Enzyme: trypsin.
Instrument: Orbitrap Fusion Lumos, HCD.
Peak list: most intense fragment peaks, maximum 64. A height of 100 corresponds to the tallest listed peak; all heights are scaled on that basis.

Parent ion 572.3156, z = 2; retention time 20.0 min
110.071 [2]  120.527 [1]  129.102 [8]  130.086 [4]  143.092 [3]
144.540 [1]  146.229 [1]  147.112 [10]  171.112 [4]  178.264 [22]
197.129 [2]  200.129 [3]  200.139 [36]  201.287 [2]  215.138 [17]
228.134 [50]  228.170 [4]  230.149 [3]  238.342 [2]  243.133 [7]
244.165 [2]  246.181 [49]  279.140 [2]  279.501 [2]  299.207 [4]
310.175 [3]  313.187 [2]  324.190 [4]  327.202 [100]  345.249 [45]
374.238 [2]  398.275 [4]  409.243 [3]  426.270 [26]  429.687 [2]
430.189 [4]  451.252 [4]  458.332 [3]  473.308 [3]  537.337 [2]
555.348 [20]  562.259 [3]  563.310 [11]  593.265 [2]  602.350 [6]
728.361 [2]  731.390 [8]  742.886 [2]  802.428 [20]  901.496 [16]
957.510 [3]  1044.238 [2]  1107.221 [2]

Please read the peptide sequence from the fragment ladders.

The precursor's neutral mass is 1142.617 Da, given m/z 572.3156 and charge 2+.

y fragments, read from the C-terminus, starting with one water and one proton (19.018):
y1 147.112: +128.094 = K
y2 244.165: +97.053 = P
y4 473.308: +229.143 = possibly K + T
y5 602.350: +129.042 = E
y6 731.390: +129.040 = E
y7 802.428: +71.038 = A
y8 901.496: +99.068 = V
From the last y ion up to MH+: 242.13 = possibly E + L/I, or K + N

The steps fix <gap 242.13>VAEE<gap 229.143>PK, where a mass stands for residues that they leave open.

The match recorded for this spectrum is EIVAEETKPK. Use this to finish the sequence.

EI weighs 242.127, for the gap of 242.13.
TK weighs 229.143, for the gap of 229.143.
The whole peptide comes to 1142.618 Da, against 1142.617 measured.

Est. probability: 0.99
Assignments: y1-18 at 129.102; y1-17 at 130.086; y1 at 147.112; a2 at 215.138; b2 at 243.133; y2 at 244.165; b3-18 at 324.190; internal TKP at 327.202; y8^2 at 451.252; y4 at 473.308; p-18^2 at 563.310; y5 at 602.350; y6 at 731.390; y7 at 802.428; y8 at 901.496